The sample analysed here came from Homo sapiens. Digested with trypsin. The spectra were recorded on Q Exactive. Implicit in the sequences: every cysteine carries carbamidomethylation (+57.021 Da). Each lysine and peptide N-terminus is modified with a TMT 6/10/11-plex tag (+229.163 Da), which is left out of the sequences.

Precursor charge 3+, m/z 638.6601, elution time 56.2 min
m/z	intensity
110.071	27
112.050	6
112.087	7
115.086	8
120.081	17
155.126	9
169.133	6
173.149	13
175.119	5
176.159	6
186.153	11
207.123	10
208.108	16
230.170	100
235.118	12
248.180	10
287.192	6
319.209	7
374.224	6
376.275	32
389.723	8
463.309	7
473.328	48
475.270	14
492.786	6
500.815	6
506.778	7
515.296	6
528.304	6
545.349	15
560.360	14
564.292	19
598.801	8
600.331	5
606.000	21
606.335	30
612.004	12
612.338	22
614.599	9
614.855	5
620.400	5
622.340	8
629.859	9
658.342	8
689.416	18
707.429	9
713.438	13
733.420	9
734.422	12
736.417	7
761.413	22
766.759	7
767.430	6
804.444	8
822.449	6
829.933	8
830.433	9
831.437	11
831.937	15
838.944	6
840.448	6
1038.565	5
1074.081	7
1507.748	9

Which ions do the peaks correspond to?
| m/z | ion |
|---|---|
| 376.275 | y1 |
| 473.328 | y2 |
| 620.400 | y3 |
| 287.192 | b1 |
| 374.224 | b2 |
| 475.270 | b3 |
| 622.340 | b4 |
| 389.723 | b5²⁺ |
| 506.778 | b7²⁺ |
| 564.292 | b8²⁺ |
| 689.416 | y4-H3PO4 |
| 804.444 | y5-H3PO4 |
| 1038.565 | y7-H3PO4 |
| 761.413 | b5-NH3 |
| 598.801 | b9-H3PO4²⁺ |
| 606.000 | parent-H3PO4³⁺ |
| 110.071 | imm H |
| 112.087 | imm R-NH3 |
| 120.081 | imm F |
| 230.170 | tag ion |
| 606.335 | parent-H3PO4³⁺ iso1 |

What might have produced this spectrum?
1. GSTFRPHDS[Phospho]FPK, 0.99

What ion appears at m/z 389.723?
m/z 389.723 is identified as b5²⁺, representing the first 5 residues (GSTFR), charge 2+.

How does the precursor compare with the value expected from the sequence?
Referenced to the computed m/z of 638.6607, the error is -0.9 ppm.